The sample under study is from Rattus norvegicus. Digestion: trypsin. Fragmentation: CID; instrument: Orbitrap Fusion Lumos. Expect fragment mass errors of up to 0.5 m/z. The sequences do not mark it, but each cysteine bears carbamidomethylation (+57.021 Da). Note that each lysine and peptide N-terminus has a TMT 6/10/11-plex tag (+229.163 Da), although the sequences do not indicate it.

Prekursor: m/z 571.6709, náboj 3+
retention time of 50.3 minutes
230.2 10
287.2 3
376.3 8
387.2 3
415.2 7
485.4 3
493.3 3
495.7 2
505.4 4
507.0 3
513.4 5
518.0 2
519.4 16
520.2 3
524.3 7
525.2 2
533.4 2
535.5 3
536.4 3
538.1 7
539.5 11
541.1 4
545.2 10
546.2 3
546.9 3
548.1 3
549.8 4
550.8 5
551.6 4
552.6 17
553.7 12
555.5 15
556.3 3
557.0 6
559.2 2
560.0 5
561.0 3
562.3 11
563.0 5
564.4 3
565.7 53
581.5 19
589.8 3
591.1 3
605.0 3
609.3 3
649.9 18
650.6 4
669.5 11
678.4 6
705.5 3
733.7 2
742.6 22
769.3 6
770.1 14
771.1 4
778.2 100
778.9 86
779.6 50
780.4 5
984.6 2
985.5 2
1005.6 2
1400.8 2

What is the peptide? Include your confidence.
GQHGGGGKAEK
Estimated confidence: 99%

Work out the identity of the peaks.
565.7 (p-H2O+++), 581.5 (y8++), 649.9 (y9++), 552.6 (b3+ or y7++), 669.5 (b10++), 376.3 (y1+), 415.2 (b2+), 505.4 (y2+), 605.0 (b9++), 609.3 (b4+), 287.2 (b1+), 387.2 (a2+)

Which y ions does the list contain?
y1, y2, y8 and y9.